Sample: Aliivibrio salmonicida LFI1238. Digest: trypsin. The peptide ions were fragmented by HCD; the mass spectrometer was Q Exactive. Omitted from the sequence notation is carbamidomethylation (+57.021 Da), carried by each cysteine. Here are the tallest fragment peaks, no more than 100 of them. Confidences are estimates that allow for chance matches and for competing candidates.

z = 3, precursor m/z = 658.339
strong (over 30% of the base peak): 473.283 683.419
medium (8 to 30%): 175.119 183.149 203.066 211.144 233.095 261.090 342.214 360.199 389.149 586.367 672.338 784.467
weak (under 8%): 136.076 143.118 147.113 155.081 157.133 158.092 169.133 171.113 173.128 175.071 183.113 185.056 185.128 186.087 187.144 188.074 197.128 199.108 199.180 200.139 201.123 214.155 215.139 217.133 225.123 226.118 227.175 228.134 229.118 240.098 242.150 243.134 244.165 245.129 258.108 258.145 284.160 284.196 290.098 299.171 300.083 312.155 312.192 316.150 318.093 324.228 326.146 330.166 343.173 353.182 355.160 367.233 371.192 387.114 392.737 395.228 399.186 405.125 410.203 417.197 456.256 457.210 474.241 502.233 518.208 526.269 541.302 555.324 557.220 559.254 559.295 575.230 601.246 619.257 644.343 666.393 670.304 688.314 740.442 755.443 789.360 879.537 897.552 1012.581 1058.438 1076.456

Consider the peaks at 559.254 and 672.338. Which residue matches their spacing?
Delta = 113.084; match: leucine or isoleucine (L/I) (residue mass 113.084).

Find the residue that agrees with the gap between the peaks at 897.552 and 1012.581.
Peak-to-peak difference 115.029; matches aspartate (D), residue mass 115.027.

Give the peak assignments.
175.119 y1, 360.199 y3, 473.283 y4, 586.367 y5, 683.419 y6, 342.214 y6^2, 784.467 y7, 392.737 y7^2, 897.552 y8, 1012.581 y9, 261.090 b2, 389.149 b3, 502.233 b4, 559.254 b5, 672.338 b6, 1076.456 b10, 158.092 y1-17, 343.173 y3-17, 456.256 y4-17, 666.393 y6-17, 879.537 y8-18, 541.302 y10-18^2, 1058.438 b10-18, 233.095 a2, 474.241 a4, 644.343 a6, 143.118 internal LG-28, 171.113 internal LG, 173.128 internal LS-28, 175.071 internal SD-28, 183.113 internal LS-18, 183.149 internal PI-28, 185.056 internal SD-18, 186.087 internal GQ, 187.144 internal LT-28, 197.128 internal LT-18, 199.108 internal TP, 199.180 internal IL-28, 201.123 internal LS, 203.066 internal SD, 211.144 internal PI, 214.155 internal QL-28, 215.139 internal LT, 227.175 internal IL, 229.118 internal DL, 240.098 internal EQ-18, 242.150 internal QL, 258.108 internal EQ, 258.145 internal GLS, 284.196 internal LGL, 290.098 internal SDS, 299.171 internal QLG, 300.083 internal DSD-18, 312.155 internal DLT-18, 312.192 internal LTP, 316.150 internal LSD, 318.093 internal DSD, 324.228 internal PIL, 330.166 internal DLT, 353.182 internal EQL-18, 371.192 internal EQL, 405.125 internal SDSD, 417.197 internal SDLT

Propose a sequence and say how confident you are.
MEQLGLSDSDLTPILGQR, firm, 99%

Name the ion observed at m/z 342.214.
m/z 342.214 is assigned as y6^2, that is, the last 6 residues (PILGQR), charge 2+.

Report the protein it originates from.
DNA-binding protein (VSAL_I1284, B6EK19), residues 68 to 85.

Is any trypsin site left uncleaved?
It has none.